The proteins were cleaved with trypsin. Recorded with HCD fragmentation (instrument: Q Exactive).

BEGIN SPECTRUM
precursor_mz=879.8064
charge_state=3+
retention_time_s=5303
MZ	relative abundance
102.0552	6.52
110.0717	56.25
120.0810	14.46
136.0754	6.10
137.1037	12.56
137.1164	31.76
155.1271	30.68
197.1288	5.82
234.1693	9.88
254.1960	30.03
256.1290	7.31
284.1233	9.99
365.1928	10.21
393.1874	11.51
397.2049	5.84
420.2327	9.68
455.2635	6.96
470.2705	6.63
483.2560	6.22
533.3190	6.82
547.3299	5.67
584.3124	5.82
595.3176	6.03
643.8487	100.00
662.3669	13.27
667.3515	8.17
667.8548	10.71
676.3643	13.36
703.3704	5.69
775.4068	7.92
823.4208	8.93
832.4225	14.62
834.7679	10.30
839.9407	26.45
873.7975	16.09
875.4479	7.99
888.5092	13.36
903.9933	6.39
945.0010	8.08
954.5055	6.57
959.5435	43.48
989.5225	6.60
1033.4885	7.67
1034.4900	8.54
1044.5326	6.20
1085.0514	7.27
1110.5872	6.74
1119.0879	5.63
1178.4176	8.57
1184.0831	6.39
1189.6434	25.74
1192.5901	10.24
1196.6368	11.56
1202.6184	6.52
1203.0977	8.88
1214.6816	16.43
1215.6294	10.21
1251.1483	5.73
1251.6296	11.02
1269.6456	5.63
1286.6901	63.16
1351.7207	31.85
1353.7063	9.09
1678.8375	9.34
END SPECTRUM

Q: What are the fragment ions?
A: y1 +K(+8) = 155.1271; y2 +V = 254.1960; y4 +SE = 470.2705; y5 +N = 584.3124; y7 +TF = 832.4225; y10 +PFI = 1189.6434; y10²⁺ = 595.3176; y11 +P = 1286.6901; y11²⁺ = 643.8487; y15 = 1678.8375; y15²⁺ = 839.9407; y16²⁺ +A = 875.4479; y22²⁺ = 1202.6184; y23²⁺ +P = 1251.1483; b2 +K(+8)P = 234.1693; b4 +AD = 420.2327; b5 +L = 533.3190; b7 +QN = 775.4068; b8 +L = 888.5092; b9 +A = 959.5435; b12 +PGT = 1214.6816; b13 +H = 1351.7207; b13²⁺ = 676.3643; b22²⁺ = 1192.5901; y1-H2O = 137.1164; y11-NH3 = 1269.6456; y12-H2O²⁺ = 703.3704; y19-NH3²⁺ = 1044.5326; b12-H2O = 1196.6368; b13-H2O²⁺ = 667.3515; b13-NH3²⁺ = 667.8548; b18-H2O²⁺ = 945.0010; b21-H2O²⁺ = 1119.0879; b22-NH3²⁺ = 1184.0831; prec-H2O³⁺ = 873.7975; internal PGT = 256.1290; internal PAD = 284.1233; internal PGTH = 393.1874; internal PPFI = 455.2635; E immonium = 102.0552; H immonium = 110.0717; F immonium = 120.0810

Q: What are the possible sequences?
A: {"K(+8)PADLQNLAPGTHPPFITFNSEVK(+8)": 0.99}

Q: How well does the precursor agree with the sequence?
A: The expected m/z is 879.8051, making the error +1.5 ppm.

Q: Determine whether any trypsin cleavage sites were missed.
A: There are none.

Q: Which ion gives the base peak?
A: Ion y11²⁺ is the peak at m/z 643.8487: the last 11 residues (PPFITFNSEVK), charge 2+.